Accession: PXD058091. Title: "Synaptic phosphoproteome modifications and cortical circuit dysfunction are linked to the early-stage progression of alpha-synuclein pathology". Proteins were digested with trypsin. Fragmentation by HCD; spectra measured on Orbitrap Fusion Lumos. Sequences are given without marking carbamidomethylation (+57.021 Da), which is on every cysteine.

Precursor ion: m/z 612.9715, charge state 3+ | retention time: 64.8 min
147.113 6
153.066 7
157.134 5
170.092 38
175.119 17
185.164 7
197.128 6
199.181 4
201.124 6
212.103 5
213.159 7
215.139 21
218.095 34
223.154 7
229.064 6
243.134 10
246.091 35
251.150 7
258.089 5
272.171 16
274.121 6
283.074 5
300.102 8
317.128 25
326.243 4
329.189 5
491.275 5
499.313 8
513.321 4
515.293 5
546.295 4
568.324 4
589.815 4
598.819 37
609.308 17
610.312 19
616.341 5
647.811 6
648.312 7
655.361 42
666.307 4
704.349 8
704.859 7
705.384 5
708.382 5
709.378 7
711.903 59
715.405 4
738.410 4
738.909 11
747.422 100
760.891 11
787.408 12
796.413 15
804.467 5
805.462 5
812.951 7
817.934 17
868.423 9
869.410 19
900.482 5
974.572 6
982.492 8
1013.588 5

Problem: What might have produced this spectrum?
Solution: NMALLSQLYHS[Phospho]PARR
Confidence: high

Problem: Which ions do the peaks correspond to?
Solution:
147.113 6 unknown
153.066 7 unknown
157.134 5 unknown
170.092 38 unknown
175.119 17 y(1)
185.164 7 unknown
197.128 6 unknown
199.181 4 unknown
201.124 6 internal LS
212.103 5 unknown
213.159 7 unknown
215.139 21 unknown
218.095 34 a(2)
223.154 7 unknown
229.064 6 b(2)-NH3
243.134 10 unknown
246.091 35 b(2)
251.150 7 unknown
258.089 5 unknown
272.171 16 unknown
274.121 6 unknown
283.074 5 unknown
300.102 8 b(3)-NH3
317.128 25 b(3)
326.243 4 unknown
329.189 5 unknown
491.275 5 y(8)-H3PO4++
499.313 8 y(4)
513.321 4 unknown
515.293 5 unknown
546.295 4 unknown
568.324 4 y(5)-H3PO4
589.815 4 unknown
598.819 37 y(10)-H3PO4++
609.308 17 unknown
610.312 19 unknown
616.341 5 unknown
647.811 6 y(10)++
648.312 7 y(10)++ isotope
655.361 42 y(11)-H3PO4++
666.307 4 y(5)
704.349 8 y(11)++
704.859 7 b(13)-H3PO4++
705.384 5 y(6)-H3PO4
708.382 5 unknown
709.378 7 unknown
711.903 59 y(12)-H3PO4++
715.405 4 unknown
738.410 4 unknown
738.909 11 unknown
747.422 100 y(13)-H3PO4++
760.891 11 y(12)++
787.408 12 y(13)-H2O++
796.413 15 y(13)++
804.467 5 unknown
805.462 5 unknown
812.951 7 y(14)-H3PO4++
817.934 17 unknown
868.423 9 unknown
869.410 19 unknown
900.482 5 unknown
974.572 6 unknown
982.492 8 unknown
1013.588 5 unknown

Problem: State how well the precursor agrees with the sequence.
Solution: Computed m/z 612.9695, giving +3.3 ppm error.